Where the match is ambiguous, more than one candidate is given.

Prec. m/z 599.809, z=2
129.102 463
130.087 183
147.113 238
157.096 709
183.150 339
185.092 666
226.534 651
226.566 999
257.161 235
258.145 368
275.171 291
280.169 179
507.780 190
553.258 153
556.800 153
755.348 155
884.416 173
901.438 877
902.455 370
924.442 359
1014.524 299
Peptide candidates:
- SPIGYKYDQK (confidence 0.99)
PTMs: none; Share of listed intensity explained: 65%; Bond coverage: 5 of 9; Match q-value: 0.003; Order not shown by the fragments: S1-P2, G4-K6, Y7-D8
Fragment matches: y1 at 147.113, y2 at 275.171, y4 at 553.258, y7 at 901.438, y8 at 1014.524, b2 at 185.092, b8 at 924.442, y1-H2O at 129.102, y1-NH3 at 130.087, y2-H2O at 257.161, y2-NH3 at 258.145, y7-NH3 at 884.416, b3-H2O at 280.169, a2 at 157.096

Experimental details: Conditions of this sample: organism: Fervidobacterium sp; strain: DSM 21710; genome: CP126500. Proteins were digested with trypsin. Spectra were acquired on Orbitrap Exploris 480.